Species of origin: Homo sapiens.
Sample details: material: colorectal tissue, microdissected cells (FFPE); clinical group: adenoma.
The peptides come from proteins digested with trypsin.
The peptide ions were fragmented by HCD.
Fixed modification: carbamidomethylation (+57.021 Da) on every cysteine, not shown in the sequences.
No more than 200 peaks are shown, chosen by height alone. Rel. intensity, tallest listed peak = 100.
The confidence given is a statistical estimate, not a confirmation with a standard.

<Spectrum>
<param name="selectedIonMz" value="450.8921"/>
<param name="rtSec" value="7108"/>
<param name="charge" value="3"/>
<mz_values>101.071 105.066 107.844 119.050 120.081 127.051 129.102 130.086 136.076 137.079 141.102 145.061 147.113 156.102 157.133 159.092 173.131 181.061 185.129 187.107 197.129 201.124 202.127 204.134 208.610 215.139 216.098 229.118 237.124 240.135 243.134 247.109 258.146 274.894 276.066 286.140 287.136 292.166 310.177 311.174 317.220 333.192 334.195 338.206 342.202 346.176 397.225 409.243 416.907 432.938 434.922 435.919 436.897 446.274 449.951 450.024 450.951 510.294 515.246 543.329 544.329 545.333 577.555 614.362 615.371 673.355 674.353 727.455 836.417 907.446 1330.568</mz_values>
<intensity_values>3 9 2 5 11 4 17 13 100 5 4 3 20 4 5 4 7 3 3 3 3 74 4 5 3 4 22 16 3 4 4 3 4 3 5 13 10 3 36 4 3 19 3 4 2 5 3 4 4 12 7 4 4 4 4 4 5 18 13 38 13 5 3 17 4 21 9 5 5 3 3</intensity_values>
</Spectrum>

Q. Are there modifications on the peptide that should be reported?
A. No, none to report.

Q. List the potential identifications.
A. DISQAYYTVYK
Estimated confidence: 0.99
Other contenders: none

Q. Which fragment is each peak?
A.
101.071 → Q immonium
129.102 → y1-H2O
130.086 → y1-NH3
136.076 → Y immonium
137.079 → Y immonium isotope
147.113 → y1
201.124 → a2
202.127 → a2 isotope
216.098 → SQ internal
229.118 → b2
287.136 → SQA internal
292.166 → y2-H2O
310.177 → y2
409.243 → y3
510.294 → y4
515.246 → b5
673.355 → y5
674.353 → y5 isotope
836.417 → y6
907.446 → y7

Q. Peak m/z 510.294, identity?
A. m/z 510.294 corresponds to y4, i.e. the last 4 residues (TVYK), charge 1+.

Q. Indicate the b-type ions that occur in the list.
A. b2 and b5.

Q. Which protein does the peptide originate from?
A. Annexin A3 (ANXA3, P12429), residues 127 to 137.